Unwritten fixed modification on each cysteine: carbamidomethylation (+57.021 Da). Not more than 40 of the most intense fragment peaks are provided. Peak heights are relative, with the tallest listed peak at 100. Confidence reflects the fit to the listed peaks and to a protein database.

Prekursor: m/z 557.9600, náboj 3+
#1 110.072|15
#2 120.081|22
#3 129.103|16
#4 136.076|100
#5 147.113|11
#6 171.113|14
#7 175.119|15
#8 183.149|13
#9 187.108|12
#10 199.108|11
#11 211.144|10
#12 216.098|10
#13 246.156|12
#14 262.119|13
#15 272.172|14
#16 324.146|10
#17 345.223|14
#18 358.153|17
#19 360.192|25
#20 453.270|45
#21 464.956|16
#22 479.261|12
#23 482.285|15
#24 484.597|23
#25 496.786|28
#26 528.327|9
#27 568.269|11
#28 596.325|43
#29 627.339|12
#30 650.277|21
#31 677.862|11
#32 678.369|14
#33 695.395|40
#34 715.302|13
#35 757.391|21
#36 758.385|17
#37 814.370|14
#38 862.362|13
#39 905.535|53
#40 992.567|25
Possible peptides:
  YGPTNFSPIVNHVAR (99%)
Mods: none
Error: +3.2 ppm
Intensity explained: 69%
Protein match: Copine-2 (CPNE2, Q96FN4)
Residues: 408-422
Residues whose order the peaks leave open: Y1-G2, N5-F6, P8-I9
Interpreted peaks: {"175.119": "y1", "246.156": "y2", "345.223": "y3", "482.285": "y4", "596.325": "y5", "695.395": "y6", "905.535": "y8", "453.270": "y8^2", "992.567": "y9", "496.786": "y9^2", "627.339": "y11^2", "677.862": "y12^2", "484.597": "y13^3", "678.369": "y6-NH3", "171.113": "internal VA", "183.149": "internal PI-CO", "199.108": "internal PT", "211.144": "internal PI", "216.098": "internal TN", "262.119": "internal NF", "110.072": "imm(H)", "120.081": "imm(F)", "136.076": "imm(Y)"}

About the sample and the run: Organism: Homo sapiens. The experiment used HCD for fragmentation.